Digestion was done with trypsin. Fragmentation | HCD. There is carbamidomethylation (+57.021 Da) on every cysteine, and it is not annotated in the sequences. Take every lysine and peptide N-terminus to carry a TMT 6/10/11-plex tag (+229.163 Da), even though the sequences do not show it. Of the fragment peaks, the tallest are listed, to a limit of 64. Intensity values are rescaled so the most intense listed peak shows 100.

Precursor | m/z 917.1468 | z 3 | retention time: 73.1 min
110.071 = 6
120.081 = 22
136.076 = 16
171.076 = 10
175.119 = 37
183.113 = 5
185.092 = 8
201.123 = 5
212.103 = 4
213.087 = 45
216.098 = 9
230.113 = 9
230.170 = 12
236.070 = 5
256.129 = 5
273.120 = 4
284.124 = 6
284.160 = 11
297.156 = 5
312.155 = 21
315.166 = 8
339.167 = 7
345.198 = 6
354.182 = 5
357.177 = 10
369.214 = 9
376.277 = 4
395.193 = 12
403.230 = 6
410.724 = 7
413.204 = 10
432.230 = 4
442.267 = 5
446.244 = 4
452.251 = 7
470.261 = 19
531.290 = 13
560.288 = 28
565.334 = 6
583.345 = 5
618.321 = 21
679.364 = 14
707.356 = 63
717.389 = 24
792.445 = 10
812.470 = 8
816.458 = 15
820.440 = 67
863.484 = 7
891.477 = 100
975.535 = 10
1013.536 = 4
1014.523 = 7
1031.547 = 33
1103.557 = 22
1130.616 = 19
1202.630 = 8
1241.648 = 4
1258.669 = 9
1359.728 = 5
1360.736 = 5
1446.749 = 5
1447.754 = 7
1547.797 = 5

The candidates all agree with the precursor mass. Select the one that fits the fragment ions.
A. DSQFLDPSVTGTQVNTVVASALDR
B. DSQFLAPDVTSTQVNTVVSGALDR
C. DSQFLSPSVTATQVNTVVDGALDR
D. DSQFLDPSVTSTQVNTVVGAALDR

B (DSQFLAPDVTSTQVNTVVSGALDR).

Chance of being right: 99%
Assigned peaks: immonium F at 120.08 | y1 at 175.12 | internal VT-H2O at 183.11 | internal PD-CO at 185.09 | internal VT at 201.12 | internal TQ-H2O at 212.10 | internal PD at 213.09 | internal SQ at 216.10 | internal TQ at 230.11 | intact tag at 230.17 | y2-NH3 at 273.12 | internal APD at 284.12 | internal VNT-H2O at 297.16 | internal PDV at 312.16 | internal VNT at 315.17 | b1 at 345.20 | internal GALD at 357.18 | y3 at 403.23 | internal PDVT at 413.20 | b2 at 432.23 | y5 at 531.29 | b3 at 560.29 | y6 at 618.32 | a4 at 679.36 | b4 at 707.36 | y7 at 717.39 | a5 at 792.45 | y8 at 816.46 | b5 at 820.44 | a6 at 863.48 | b6 at 891.48 | y10-H2O at 1013.54 | y10-NH3 at 1014.52 | y10 at 1031.55 | b8 at 1103.56 | y11 at 1130.62 | b9 at 1202.63 | y12-NH3 at 1241.65 | y12 at 1258.67 | y13 at 1359.73 | y13 iso1 at 1360.74 | y14 at 1446.75 | y14 iso1 at 1447.75 | y15 at 1547.80